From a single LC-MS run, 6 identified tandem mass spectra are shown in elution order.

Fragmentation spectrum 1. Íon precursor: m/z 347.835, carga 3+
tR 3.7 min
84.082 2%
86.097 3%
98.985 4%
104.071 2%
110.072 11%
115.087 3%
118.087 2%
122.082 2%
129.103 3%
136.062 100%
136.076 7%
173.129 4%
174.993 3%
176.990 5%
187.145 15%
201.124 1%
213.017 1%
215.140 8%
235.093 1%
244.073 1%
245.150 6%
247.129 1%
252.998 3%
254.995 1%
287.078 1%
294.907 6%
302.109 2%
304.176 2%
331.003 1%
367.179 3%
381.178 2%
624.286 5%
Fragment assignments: 110.07 imm(H), 136.08 imm(Y), 624.29 b6, 118.09 y1, 381.18 b7^2
Best hit: RESGGHHYV
Certainty: 90%

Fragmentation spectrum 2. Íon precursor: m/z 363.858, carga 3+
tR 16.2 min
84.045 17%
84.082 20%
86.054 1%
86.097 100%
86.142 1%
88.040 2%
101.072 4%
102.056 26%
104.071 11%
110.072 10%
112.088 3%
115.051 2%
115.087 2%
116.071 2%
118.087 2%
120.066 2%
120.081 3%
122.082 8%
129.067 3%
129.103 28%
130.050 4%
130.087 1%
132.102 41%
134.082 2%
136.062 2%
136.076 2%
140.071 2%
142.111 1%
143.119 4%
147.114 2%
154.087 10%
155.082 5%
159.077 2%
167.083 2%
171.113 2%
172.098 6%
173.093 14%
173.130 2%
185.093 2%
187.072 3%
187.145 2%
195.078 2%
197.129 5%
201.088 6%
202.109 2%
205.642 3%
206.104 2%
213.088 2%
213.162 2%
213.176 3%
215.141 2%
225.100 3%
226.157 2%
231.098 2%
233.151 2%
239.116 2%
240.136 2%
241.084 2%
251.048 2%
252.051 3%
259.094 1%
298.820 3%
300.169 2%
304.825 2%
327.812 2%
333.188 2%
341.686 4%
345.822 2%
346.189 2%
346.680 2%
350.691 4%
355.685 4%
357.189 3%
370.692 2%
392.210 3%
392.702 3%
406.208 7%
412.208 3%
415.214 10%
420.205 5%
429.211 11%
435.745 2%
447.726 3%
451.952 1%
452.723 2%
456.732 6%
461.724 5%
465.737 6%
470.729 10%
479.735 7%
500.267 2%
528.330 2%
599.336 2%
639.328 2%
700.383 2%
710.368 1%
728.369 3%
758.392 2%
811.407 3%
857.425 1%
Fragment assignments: 86.10 imm(L/I), 132.10 y1, 102.06 imm(E), 84.08 imm(K-NH3), 84.05 imm(E-H2O), 173.09 a2, 429.21 b8^2, 470.73 b9-H2O^2, 479.74 b9^2, 201.09 b2, 420.21 b8-H2O^2, 355.69 b7-H2O^2, 357.19 b3, 728.37 b7, 112.09 imm(R-NH3), 233.15 y2, 215.14 y2-H2O, 300.17 b6^2, 599.34 b6, 857.43 b8, 710.37 b7-H2O
Best hit: AERKGGEETL
Certainty: 99%

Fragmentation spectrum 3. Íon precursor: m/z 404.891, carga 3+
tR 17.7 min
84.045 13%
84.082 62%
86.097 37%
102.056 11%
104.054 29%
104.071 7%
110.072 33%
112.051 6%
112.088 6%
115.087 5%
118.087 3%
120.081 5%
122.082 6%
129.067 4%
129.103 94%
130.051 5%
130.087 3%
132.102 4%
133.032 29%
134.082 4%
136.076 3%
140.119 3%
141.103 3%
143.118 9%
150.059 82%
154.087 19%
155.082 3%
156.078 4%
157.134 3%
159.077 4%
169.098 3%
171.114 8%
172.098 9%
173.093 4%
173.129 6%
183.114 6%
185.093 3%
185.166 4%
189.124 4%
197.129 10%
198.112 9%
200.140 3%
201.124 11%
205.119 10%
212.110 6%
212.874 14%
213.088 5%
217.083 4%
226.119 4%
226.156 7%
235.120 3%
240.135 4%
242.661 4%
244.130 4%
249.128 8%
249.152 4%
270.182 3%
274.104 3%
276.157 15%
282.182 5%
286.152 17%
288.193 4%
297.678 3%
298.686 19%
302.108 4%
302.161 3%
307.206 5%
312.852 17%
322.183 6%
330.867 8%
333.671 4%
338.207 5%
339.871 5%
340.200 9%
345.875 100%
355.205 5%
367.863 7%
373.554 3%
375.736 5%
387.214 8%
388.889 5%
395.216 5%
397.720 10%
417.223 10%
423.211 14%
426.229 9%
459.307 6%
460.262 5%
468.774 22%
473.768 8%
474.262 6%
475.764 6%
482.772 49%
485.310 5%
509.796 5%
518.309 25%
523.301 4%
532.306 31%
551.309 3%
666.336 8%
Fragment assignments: 150.06 y1, 84.08 imm(K-NH3), 482.77 b8^2, 86.10 imm(L/I), 110.07 imm(H), 532.31 b9^2, 104.05 imm(M), 286.15 b2, 276.16 b4^2, 423.21 b3, 84.05 imm(E-H2O), 102.06 imm(E), 417.22 b7-H2O^2, 397.72 b6^2, 426.23 b7^2, 387.21 y7-NH3^2, 473.77 b8-H2O^2, 249.13 y2, 666.34 b5, 212.11 b3^2, 474.26 b8-NH3^2, 112.09 imm(R-NH3), 395.22 a3, 523.30 b9-H2O^2, 333.67 b5^2, 551.31 b4, 270.18 int. GLV
Best hit: REHKDKGLVM
Certainty: 99%

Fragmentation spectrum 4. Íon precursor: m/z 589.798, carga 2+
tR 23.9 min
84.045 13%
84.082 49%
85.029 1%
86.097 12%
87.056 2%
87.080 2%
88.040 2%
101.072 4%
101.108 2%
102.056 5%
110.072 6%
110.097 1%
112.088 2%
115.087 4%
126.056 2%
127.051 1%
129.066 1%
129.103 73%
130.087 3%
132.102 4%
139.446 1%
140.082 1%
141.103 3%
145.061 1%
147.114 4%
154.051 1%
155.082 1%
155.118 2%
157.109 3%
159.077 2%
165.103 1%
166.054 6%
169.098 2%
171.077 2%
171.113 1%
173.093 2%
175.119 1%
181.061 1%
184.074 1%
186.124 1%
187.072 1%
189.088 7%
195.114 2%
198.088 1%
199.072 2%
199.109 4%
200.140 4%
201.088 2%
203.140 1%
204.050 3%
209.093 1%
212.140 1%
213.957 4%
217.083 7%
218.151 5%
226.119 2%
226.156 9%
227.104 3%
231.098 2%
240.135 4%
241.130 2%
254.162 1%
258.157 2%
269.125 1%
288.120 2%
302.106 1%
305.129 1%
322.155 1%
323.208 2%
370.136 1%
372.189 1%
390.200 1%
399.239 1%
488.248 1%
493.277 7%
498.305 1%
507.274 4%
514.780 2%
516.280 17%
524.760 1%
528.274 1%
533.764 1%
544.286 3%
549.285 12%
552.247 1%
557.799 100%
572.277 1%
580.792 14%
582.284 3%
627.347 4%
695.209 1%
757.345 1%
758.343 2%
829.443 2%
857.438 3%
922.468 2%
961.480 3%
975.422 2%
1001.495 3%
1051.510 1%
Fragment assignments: 557.80 precursor-CH4SO^2, 580.79 precursor-H2O^2, 84.05 imm(E-H2O), 86.10 imm(L/I), 166.05 y1, 102.06 imm(E), 507.27 b8^2, 627.35 b5, 857.44 b7, 112.09 imm(R-NH3), 829.44 a7, 258.16 a2, 305.13 y2-NH3, 322.16 y2, 488.25 y4-CH4SO, 269.13 b2-NH3, 552.25 y4, 498.31 b4, 399.24 b3
Best hit: REIVETERM(+15.99)
Certainty: 90%

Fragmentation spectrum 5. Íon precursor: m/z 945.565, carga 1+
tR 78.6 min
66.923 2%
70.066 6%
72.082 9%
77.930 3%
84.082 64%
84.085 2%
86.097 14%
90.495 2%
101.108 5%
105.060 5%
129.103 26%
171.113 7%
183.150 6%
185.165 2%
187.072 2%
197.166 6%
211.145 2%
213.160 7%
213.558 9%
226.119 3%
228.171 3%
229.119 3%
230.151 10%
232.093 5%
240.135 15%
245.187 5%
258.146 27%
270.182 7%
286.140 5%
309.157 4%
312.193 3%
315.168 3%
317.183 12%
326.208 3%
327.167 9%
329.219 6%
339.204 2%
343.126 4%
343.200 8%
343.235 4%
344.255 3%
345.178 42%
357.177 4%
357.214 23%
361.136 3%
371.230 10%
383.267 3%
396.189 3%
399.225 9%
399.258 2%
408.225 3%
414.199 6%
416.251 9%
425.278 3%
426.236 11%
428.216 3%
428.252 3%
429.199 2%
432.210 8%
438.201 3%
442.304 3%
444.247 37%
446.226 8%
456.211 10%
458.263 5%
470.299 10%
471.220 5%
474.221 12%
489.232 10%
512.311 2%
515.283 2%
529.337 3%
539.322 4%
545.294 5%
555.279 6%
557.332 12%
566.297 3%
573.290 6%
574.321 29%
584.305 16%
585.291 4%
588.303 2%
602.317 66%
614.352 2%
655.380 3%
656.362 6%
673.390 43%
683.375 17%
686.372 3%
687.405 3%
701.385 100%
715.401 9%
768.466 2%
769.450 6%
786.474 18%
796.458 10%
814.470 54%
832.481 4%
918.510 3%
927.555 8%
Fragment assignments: 701.39 b7, 602.32 b6, 84.08 imm(K-NH3), 814.47 b8, 673.39 a7, 345.18 b3, 574.32 a6, 258.15 b2, 357.21 int. SGLV, 786.47 a8, 683.38 b7-H2O, 584.31 b6-H2O, 86.10 imm(L/I), 317.18 a3, 230.15 a2, 489.23 b5, 796.46 b8-H2O, 72.08 imm(V), 927.56 precursor-H2O, 432.21 b4, 213.16 int. LV, 270.18 int. GLV, 171.11 int. GL, 414.20 b4-H2O, 232.09 int. SSG, 101.11 a1, 245.19 y2, 471.22 b5-H2O, 585.29 b6-NH3, 383.27 int. GLVL, 361.14 int. ESSG, 344.26 y3, 185.17 int. LV-CO
Best hit: KESSGLVLL
Certainty: 99%

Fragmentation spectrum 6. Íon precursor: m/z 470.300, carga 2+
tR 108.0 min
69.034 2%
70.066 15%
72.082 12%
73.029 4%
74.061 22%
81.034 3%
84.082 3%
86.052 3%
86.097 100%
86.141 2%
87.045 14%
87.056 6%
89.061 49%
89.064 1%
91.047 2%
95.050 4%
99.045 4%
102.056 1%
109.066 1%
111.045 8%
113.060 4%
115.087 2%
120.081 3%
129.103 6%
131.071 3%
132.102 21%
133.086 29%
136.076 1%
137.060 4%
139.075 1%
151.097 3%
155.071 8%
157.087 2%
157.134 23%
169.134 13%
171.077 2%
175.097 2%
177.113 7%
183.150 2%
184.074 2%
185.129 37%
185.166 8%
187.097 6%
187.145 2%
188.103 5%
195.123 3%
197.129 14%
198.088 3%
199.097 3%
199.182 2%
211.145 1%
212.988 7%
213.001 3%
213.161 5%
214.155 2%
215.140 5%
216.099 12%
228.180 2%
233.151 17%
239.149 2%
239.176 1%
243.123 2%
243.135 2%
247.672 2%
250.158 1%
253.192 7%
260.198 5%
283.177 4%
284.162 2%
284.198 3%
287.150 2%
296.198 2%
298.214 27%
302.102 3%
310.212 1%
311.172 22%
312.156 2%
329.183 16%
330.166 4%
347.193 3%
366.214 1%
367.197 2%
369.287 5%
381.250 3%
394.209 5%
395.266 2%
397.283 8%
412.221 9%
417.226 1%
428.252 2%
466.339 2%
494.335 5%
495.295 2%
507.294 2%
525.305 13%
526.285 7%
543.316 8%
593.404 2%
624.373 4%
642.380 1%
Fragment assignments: 86.10 imm(L/I), 185.13 b2, 298.21 b3, 157.13 a2, 311.17 int. PVN, 74.06 imm(T), 132.10 y1, 233.15 y2, 329.18 y3-H2O, 70.07 imm(P), 197.13 int. VP, 169.13 int. VP-CO, 525.31 y5-H2O, 72.08 imm(V), 216.10 int. NT, 412.22 int. PVNT, 543.32 y5, 185.17 int. IV-CO, 397.28 b4, 526.29 y5-NH3, 87.06 imm(N), 188.10 int. NT-CO, 213.16 int. IV, 215.14 y2-H2O, 369.29 a4, 494.34 b5, 624.37 y6-H2O, 330.17 y3-NH3, 381.25 int. AIVP, 347.19 y3, 284.20 int. AIV, 198.09 int. NT-H2O, 296.20 int. VPV, 593.40 b6, 466.34 a5, 428.25 y4-H2O, 642.38 y6, 310.21 int. IVP
Best hit: LAIVPVNTL
Certainty: 99%

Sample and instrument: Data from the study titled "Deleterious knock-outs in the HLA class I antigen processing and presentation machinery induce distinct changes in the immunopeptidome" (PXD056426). The sample under study is from Homo sapiens. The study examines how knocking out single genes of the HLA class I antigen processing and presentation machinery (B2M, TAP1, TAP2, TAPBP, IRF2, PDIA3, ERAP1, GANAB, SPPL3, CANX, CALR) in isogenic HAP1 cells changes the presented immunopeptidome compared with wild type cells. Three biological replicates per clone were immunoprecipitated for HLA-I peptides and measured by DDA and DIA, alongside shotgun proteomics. Sample conditions: strain: HAP1; material: cultured cells; extract: HLA class I immunopeptides (W6/32 immunoprecipitation). The samples were not digested with a protease. Instrument: Q Exactive HF (fragmentation by HCD).